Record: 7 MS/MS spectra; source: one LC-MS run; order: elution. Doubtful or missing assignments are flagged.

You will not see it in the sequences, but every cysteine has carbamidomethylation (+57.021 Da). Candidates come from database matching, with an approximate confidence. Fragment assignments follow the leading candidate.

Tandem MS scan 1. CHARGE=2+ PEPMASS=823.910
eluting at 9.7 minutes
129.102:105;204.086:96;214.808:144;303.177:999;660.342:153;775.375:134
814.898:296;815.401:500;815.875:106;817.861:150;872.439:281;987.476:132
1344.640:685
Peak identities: [(303.177, "y2"), (660.342, "y5"), (775.375, "y6"), (872.439, "b8"), (987.476, "b9"), (1344.640, "b12"), (814.898, "precursor-H2O++"), (815.401, "precursor-NH3++")]
Sequence: STTRPLTDDNKDQR
Posterior probability: 60%
Also possible: other - 40%
Observed mass: 1645.805 Da

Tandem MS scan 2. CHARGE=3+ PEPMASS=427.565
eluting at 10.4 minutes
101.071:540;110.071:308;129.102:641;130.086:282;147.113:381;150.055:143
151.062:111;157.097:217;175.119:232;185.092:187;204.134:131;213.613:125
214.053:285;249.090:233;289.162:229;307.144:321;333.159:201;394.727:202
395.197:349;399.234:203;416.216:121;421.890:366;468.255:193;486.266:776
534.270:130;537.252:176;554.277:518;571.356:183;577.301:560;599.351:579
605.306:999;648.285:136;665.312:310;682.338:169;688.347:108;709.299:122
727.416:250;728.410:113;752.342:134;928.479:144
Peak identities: [(175.119, "y1"), (289.162, "y2"), (213.613, "y3++"), (554.277, "y4"), (682.338, "y5"), (399.234, "b3"), (486.266, "b4"), (599.351, "b5"), (727.416, "b6"), (537.252, "y4-NH3"), (665.312, "y5-NH3"), (333.159, "y5-NH3++"), (468.255, "b4-H2O"), (571.356, "a5"), (421.890, "precursor-NH3+++"), (101.071, "imm. Q"), (110.071, "imm. H")]
Sequence: RIESLQQHNR
Posterior probability: 99%
PTMs: none
Intensity explained: 47%
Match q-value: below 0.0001
Observed mass: 1279.673 Da

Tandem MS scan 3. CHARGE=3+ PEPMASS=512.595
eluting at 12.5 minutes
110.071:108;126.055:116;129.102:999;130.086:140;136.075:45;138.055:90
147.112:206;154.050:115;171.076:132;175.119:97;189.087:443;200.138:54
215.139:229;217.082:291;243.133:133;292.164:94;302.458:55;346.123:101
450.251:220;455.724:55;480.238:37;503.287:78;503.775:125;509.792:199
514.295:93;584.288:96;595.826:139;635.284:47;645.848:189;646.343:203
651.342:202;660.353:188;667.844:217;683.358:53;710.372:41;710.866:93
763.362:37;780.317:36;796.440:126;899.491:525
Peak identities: [(147.112, "y1"), (899.491, "y8"), (450.251, "y8++"), (514.295, "y9++"), (595.826, "y10++"), (660.353, "y11++"), (217.082, "b2"), (346.123, "b3"), (129.102, "y1-H2O"), (130.086, "y1-NH3"), (200.138, "y2-H2O"), (651.342, "y11-H2O++"), (189.087, "a2"), (292.164, "YK internal"), (136.075, "imm. Y")]
Sequence: SEEYKPTERPTAK
Posterior probability: 90%
PTMs: none
Intensity explained: 58%
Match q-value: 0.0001
Observed mass: 1534.763 Da

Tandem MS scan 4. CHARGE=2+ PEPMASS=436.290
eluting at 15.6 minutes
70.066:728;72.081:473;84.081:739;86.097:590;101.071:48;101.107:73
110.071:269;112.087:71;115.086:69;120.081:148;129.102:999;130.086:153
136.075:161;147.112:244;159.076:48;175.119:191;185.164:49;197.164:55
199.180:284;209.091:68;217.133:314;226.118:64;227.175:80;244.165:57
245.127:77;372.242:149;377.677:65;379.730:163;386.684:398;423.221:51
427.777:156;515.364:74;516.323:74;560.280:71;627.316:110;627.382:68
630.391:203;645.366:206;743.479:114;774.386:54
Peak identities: [(147.112, "y1"), (515.364, "y4"), (630.391, "y5"), (743.479, "y6"), (372.242, "y6++"), (129.102, "y1-H2O"), (130.086, "y1-NH3"), (101.107, "a1"), (427.777, "precursor-NH3++"), (72.081, "imm. V"), (84.081, "imm. K-NH3"), (86.097, "imm. L/I"), (112.087, "imm. R-NH3")]
Sequence: KLDVLRK
Posterior probability: 98%
PTMs: none
Intensity explained: 50%
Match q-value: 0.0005
Observed mass: 870.565 Da

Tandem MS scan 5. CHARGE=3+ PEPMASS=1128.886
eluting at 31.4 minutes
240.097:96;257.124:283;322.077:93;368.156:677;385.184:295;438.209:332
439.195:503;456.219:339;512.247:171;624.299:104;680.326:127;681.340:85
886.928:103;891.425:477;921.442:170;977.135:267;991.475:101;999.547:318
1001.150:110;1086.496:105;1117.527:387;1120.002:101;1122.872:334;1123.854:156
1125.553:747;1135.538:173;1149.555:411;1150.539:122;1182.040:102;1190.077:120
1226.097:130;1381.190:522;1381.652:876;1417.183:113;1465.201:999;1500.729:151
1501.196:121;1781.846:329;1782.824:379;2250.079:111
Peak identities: [(1781.846, "y17"), (891.425, "y17++"), (2250.079, "y22"), (1125.553, "y22++"), (1381.190, "y27++"), (1465.201, "y29++"), (1500.729, "y30++"), (257.124, "b2"), (385.184, "b3"), (456.219, "b4"), (624.299, "b6"), (1135.538, "b11"), (240.097, "b2-NH3"), (368.156, "b3-NH3"), (438.209, "b4-H2O"), (439.195, "b4-NH3"), (1117.527, "b11-H2O"), (1381.652, "b28-H2O++"), (1122.872, "precursor-H2O+++"), (512.247, "PSQAQ internal")]
Sequence: QQQAPAPSQAQPATAQPAQQSANHSNAATELSR
Posterior probability: 60%
Also possible: other - 40%
Observed mass: 3383.636 Da

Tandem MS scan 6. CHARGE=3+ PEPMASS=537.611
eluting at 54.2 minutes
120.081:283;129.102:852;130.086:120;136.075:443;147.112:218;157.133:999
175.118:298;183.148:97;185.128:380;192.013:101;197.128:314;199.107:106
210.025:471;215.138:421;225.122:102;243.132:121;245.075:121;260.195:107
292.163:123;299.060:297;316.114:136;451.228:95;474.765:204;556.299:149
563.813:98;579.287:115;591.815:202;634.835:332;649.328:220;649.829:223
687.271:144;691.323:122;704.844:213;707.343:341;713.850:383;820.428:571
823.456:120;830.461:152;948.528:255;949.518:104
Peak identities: [(175.118, "y1"), (451.228, "y3"), (579.287, "y4"), (707.343, "y5"), (820.428, "y6"), (948.528, "y7"), (474.765, "y7++"), (556.299, "y8++"), (591.815, "y9++"), (649.328, "y10++"), (713.850, "y11++"), (185.128, "b2"), (704.844, "y11-H2O++"), (157.133, "a2"), (215.138, "LE-CO internal"), (225.122, "LE-H2O internal"), (243.132, "LE internal"), (245.075, "ED internal"), (292.163, "YK internal"), (316.114, "EDA internal"), (120.081, "imm. F"), (136.075, "imm. Y"), (649.829, "y10++ M+1")]
Sequence: ALEDAYKLQQFER
Posterior probability: 99%
PTMs: none
Intensity explained: 63%
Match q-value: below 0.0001
Observed mass: 1609.811 Da

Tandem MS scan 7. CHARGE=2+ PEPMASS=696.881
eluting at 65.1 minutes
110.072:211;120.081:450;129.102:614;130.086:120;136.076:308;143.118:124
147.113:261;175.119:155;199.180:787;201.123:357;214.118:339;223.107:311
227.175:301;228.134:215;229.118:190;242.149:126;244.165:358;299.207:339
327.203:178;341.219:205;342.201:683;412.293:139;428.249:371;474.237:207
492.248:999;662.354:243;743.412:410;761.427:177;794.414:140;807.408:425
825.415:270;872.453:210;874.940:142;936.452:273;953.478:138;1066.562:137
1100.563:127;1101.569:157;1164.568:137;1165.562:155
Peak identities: [(147.113, "y1"), (492.248, "y4"), (662.354, "y6"), (825.415, "y7"), (953.478, "y8"), (1066.562, "y9"), (214.118, "b3"), (327.203, "b4"), (130.086, "y1-NH3"), (428.249, "y4-CH4SO"), (474.237, "y4-H2O"), (807.408, "y7-H2O"), (936.452, "y8-NH3"), (129.102, "a2"), (299.207, "a4"), (228.134, "GGL internal"), (341.219, "GGLL internal"), (136.076, "imm. Y")]
Sequence: VGGLLQYGIPTM[Oxidation]K
Posterior probability: 99%
PTMs: oxidation on M12
Intensity explained: 49%
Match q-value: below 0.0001
Observed mass: 1391.747 Da

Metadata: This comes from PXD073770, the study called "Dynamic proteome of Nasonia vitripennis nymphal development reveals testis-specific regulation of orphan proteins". Organism of origin: Nasonia vitripennis. Digestion enzyme: trypsin. Measured on Q Exactive HF.